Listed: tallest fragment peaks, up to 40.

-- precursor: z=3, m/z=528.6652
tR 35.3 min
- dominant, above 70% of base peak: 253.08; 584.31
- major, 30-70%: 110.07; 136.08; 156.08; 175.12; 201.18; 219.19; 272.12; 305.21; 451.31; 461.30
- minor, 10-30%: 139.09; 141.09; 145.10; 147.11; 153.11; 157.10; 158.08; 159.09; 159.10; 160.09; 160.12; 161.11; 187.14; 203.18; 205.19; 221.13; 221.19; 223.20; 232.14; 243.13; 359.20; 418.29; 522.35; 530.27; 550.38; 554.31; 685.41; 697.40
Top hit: IK(itraq8)LEVIPQPSR [50%]; alternatively something unlisted [50%]
Fragment ions: y1 at 175.12, y3 at 359.20, y5 at 584.31, y6 at 697.40

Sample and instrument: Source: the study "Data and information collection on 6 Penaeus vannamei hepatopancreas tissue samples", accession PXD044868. The specimen is from Penaeus vannamei. Sample conditions: material: hepatopancreas; treatment: white spot syndrome virus infection; time: 12 h post infection. Digest: trypsin. Source instrument: Q Exactive HF.